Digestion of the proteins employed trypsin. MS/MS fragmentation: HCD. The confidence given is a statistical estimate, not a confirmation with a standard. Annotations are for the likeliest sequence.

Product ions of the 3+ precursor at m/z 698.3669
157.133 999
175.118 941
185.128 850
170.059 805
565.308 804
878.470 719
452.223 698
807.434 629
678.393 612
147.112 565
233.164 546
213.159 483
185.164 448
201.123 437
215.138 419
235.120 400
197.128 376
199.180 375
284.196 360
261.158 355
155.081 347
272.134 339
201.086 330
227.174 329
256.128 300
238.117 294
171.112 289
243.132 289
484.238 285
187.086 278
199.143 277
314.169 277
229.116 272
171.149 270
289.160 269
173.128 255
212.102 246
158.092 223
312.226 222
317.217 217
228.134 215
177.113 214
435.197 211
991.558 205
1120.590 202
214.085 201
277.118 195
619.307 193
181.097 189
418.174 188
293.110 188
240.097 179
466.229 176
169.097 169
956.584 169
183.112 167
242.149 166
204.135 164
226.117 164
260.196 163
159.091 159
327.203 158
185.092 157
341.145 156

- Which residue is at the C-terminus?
  Arginine [R].

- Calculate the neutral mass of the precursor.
  The value is 2092.079 Da, the product of (m/z − 1.00728) and 3.

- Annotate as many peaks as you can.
  175.118 = y1 +R | 289.160 = y2 +N | 452.223 = y3 +Y | 565.308 = y4 +I | 678.393 = y5 +I | 807.434 = y6 +E | 878.470 = y7 +A | 991.558 = y8 +I | 1120.590 = y9 +E | 261.158 = b2 +LF | 619.307 = b5 +EQT | 158.092 = y1-NH3 | 272.134 = y2-NH3 | 435.197 = y3-NH3 | 233.164 = a2 | 238.117 = int. TPG-H2O | 256.128 = int. TPG | 314.169 = int. EIA | 484.238 = int. PGTVE

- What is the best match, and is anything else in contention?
  LFEQTPGTVEIAEIIYNR
Conf.: 99%
Runners-up: none found

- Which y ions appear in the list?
  y1, y2, y3, y4, y5, y6, y7, y8 and y9.